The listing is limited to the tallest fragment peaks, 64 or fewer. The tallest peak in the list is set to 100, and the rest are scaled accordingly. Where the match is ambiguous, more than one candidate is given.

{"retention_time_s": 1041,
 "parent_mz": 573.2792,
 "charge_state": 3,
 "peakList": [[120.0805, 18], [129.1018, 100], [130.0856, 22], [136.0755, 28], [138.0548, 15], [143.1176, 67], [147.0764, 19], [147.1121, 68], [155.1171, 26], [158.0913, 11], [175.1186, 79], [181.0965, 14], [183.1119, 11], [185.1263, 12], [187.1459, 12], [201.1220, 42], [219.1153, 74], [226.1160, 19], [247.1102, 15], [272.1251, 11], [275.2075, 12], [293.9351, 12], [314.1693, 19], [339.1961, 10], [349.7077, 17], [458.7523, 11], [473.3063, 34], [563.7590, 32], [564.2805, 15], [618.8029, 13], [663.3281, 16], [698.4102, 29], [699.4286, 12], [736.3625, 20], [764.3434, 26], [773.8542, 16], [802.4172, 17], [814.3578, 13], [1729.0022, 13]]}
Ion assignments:
129.10	y1-18
130.09	y1-17
147.11	y1
183.11	b2-64
219.12	a2
247.11	b2
275.21	y2
349.71	y6^2
473.31	y4
698.41	y6
736.36	y13^2
Candidate: M[+15.9949]VPM[+15.9949]NNSDVPQPTKK
Certainty: very likely, 90%
Modifications: oxidation on M1 and oxidation on M4; Molecular formula: C71H120N20O25S2; Calculated monoisotopic mass: 1716.8175 Da; Intensity explained: 40%; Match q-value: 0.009; Neutral mass: 1716.816 Da; Order taken from the database: M1-V2, P3-V9, P10-Q11, P12-T13

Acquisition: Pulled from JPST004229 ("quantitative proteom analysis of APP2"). Source organism: Arabidopsis thaliana. The digesting enzyme was trypsin. The fragmentation method was HCD, and the measurements were made on Orbitrap Exploris 480.